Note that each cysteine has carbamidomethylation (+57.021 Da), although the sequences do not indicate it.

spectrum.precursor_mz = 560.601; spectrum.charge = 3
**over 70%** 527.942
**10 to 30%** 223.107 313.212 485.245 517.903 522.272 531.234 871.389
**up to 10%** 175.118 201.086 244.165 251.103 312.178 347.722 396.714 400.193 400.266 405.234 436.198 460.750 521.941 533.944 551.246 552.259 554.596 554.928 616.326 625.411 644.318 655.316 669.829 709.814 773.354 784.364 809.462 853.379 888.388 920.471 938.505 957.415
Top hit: RAGDMLEDS[Phospho]PKRPK
How sure: secure, 99%
Modified residues: phosphorylation on S9; Molecular formula: C66H115N22O25PS; Calculated monoisotopic mass: 1678.7862 Da; Explained intensity: 63%; Bond coverage: 8 of 13; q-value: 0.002; Stretches of unproven order: R1-D4, P10-K11, P13-K14
Peak annotations: 244.165 -> y2 | 400.266 -> y3 | 625.411 -> y5 | 313.212 -> y5^2 | 400.193 -> b4 | 531.234 -> b5 | 644.318 -> b6 | 773.354 -> b7 | 888.388 -> b8 | 347.722 -> y6-H3PO4^2 | 809.462 -> y7-H3PO4 | 405.234 -> y7-H3PO4^2 | 938.505 -> y8-H3PO4 | 957.415 -> b9-H3PO4 | 669.829 -> b12-H3PO4^2 | 709.814 -> b12-H2O^2 | 616.326 -> a6 | 527.942 -> prec-H3PO4^3 | 554.596 -> prec-H2O^3 | 554.928 -> prec-NH3^3

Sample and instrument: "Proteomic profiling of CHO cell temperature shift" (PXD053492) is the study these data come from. This one is from Cricetulus griseus. Sample details: strain: CHO-K1 (monoclonal antibody producing); material: cells; medium: SFM-II; treatment: temperature shift to 31 °C. Peptides were produced with trypsin as the protease. Measured on Orbitrap Eclipse (HCD).